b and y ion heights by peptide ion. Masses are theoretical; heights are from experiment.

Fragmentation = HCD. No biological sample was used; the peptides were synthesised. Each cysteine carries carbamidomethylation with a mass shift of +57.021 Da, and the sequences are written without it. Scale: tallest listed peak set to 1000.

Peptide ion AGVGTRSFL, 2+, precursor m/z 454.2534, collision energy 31
129.07 / 70 (b2); 132.10 / 80 (y1); 228.13 / 30 (b3); 522.30 / 30 (y4); 623.35 / 100 (y5)
629.34 / 30 (b7); 680.37 / 1000 (y6); 776.40 / 30 (b8); 779.44 / 100 (y7); 836.46 / 170 (y8)

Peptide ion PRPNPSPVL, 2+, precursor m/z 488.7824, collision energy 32
132.10 / 129 (y1); 231.17 / 57 (y2); 254.16 / 200 (b2); 281.66 / 100 (b5++); 325.17 / 329 (b6++)
328.22 / 300 (y3); 373.70 / 400 (b7++); 423.24 / 29 (b8++); 465.26 / 414 (b4); 512.31 / 29 (y5)
562.31 / 29 (b5); 649.34 / 1000 (b6); 845.46 / 200 (b8)

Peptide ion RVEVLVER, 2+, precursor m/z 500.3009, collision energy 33
175.12 / 1000 (y1); 256.18 / 11 (b2); 304.16 / 33 (y2); 385.22 / 109 (b3); 403.23 / 33 (y3)
484.29 / 130 (b4); 516.31 / 76 (y4); 597.37 / 380 (b5); 615.38 / 174 (y5); 696.44 / 304 (b6)
744.43 / 239 (y6); 825.48 / 402 (b7); 843.49 / 380 (y7)

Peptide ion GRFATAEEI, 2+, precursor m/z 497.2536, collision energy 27
132.10 / 450 (y1); 214.13 / 30 (b2); 261.14 / 70 (y2); 367.19 / 80 (b7++); 390.19 / 20 (y3)
431.71 / 60 (b8++); 432.24 / 80 (b4); 533.28 / 120 (b5); 604.32 / 390 (b6); 733.36 / 960 (b7)
862.41 / 1000 (b8)

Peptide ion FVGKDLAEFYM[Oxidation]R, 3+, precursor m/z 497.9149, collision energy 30
175.12 / 250 (y1); 243.11 / 120 (y3++); 247.14 / 440 (b2); 316.65 / 170 (y4++); 322.15 / 330 (y2)
330.69 / 30 (b6++); 366.21 / 10 (b7++); 430.73 / 20 (b8++); 432.26 / 20 (b4); 485.22 / 810 (y3)
504.26 / 40 (b9++); 547.29 / 110 (b5); 594.79 / 120 (y9++); 623.30 / 1000 (y10++); 632.29 / 900 (y4)
660.37 / 200 (b6); 672.83 / 320 (y11++); 731.41 / 220 (b7); 761.33 / 730 (y5); 832.37 / 530 (y6)
860.45 / 200 (b8); 945.45 / 210 (y7); 1007.52 / 30 (b9); 1060.48 / 370 (y8)

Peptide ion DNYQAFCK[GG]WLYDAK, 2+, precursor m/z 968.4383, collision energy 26
147.11 / 230 (y1); 218.15 / 560 (y2); 230.08 / 670 (b2); 333.18 / 710 (y3); 393.14 / 470 (b3)
496.24 / 670 (y4); 521.20 / 370 (b4); 592.24 / 590 (b5); 609.32 / 360 (y5); 739.30 / 140 (b6)
772.37 / 250 (y11++); 795.40 / 610 (y6); 853.90 / 600 (y12++); 910.92 / 330 (y13++); 1037.54 / 290 (y7)
1141.47 / 170 (b8); 1197.57 / 820 (y8); 1344.64 / 980 (y9); 1415.68 / 1000 (y10); 1440.64 / 200 (b10)
1543.74 / 280 (y11)

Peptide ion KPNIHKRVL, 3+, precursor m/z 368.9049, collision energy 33
132.10 / 30 (y1); 231.17 / 30 (y2); 326.72 / 350 (y5++); 383.26 / 110 (y6++); 387.27 / 240 (y3)
440.28 / 240 (y7++); 488.81 / 780 (y8++); 515.37 / 760 (y4); 590.34 / 40 (b5); 652.43 / 1000 (y5)
765.51 / 460 (y6); 879.55 / 360 (y7)

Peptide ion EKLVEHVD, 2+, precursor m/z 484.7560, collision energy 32
134.04 / 490 (y1); 233.11 / 510 (y2); 370.17 / 1000 (y3); 371.23 / 255 (b3); 420.23 / 471 (y7++)
499.21 / 706 (y4); 598.28 / 804 (y5); 711.37 / 1000 (y6); 736.40 / 373 (b6)

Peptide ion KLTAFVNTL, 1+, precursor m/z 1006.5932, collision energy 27
343.23 / 50 (b3); 414.27 / 150 (b4); 561.34 / 490 (b5); 593.33 / 50 (y5); 660.41 / 1000 (b6)
765.41 / 60 (y7); 774.45 / 400 (b7); 875.50 / 570 (b8); 878.50 / 30 (y8)

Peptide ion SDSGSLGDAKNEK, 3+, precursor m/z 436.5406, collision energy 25
147.11 / 40 (y1); 203.07 / 270 (b2); 290.10 / 20 (b3); 295.17 / 100 (y5++); 381.19 / 50 (y7++)
390.20 / 40 (y3); 437.74 / 110 (y8++); 481.25 / 140 (y9++); 509.76 / 240 (y10++); 518.29 / 20 (y4)
553.28 / 1000 (y11++); 589.33 / 60 (y5); 610.79 / 180 (y12++); 704.36 / 40 (y6); 761.38 / 240 (y7)
874.46 / 40 (y8)

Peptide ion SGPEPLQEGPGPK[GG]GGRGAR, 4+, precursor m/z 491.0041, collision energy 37
145.06 / 70 (b2); 175.12 / 120 (y1); 242.11 / 100 (b3); 287.16 / 70 (y6++); 303.18 / 50 (y3)
304.84 / 40 (y8+++); 356.20 / 280 (y10+++); 371.16 / 110 (b4); 375.21 / 40 (y11+++); 408.23 / 30 (y7++)
456.76 / 390 (y8++); 468.21 / 50 (b5); 485.27 / 520 (y9++); 530.95 / 40 (y15+++); 533.80 / 910 (y10++)
562.31 / 1000 (y11++); 573.32 / 20 (y6); 581.29 / 80 (b6); 625.33 / 20 (y18+++); 626.83 / 550 (y12++)
690.86 / 390 (y13++); 709.35 / 30 (b7); 747.40 / 190 (y14++); 795.93 / 120 (y15++); 912.51 / 20 (y8)

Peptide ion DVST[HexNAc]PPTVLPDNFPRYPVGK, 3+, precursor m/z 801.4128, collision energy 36
147.11 / 20 (y1); 204.13 / 50 (y2); 215.10 / 290 (b2); 302.13 / 50 (b3); 400.26 / 20 (y4)
539.30 / 30 (y9++); 563.32 / 20 (y5); 645.34 / 130 (y11++); 701.88 / 50 (y12++); 801.94 / 50 (y14++)
816.47 / 190 (y7); 850.46 / 120 (y15++); 898.99 / 1000 (y16++); 963.54 / 50 (y8); 1077.58 / 250 (y9)
1100.05 / 60 (b18++); 1192.61 / 20 (y10); 1289.66 / 740 (y11); 1402.75 / 200 (y12); 1501.82 / 20 (y13)
1699.92 / 70 (y15); 1796.97 / 50 (y16)

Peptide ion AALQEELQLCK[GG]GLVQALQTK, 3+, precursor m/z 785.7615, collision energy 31
143.08 / 380 (b2); 147.11 / 140 (y1); 248.16 / 380 (y2); 256.17 / 370 (b3); 376.22 / 410 (y3)
384.22 / 210 (b4); 394.24 / 50 (y7++); 489.30 / 370 (y4); 513.27 / 140 (b5); 560.34 / 530 (y5)
600.36 / 330 (y10++); 642.31 / 210 (b6); 680.37 / 540 (y11++); 688.40 / 880 (y6); 736.92 / 380 (y12++)
755.39 / 170 (b7); 787.47 / 880 (y7); 800.95 / 250 (y13++); 857.49 / 340 (y14++); 883.45 / 140 (b8)
900.55 / 280 (y8); 922.01 / 300 (y15++); 957.57 / 1000 (y9); 986.53 / 630 (y16++); 996.54 / 100 (b9)
1050.56 / 320 (y17++); 1107.10 / 110 (y18++); 1156.57 / 30 (b10); 1199.71 / 220 (y10); 1359.74 / 250 (y11)
1472.83 / 140 (y12); 1600.88 / 40 (y13)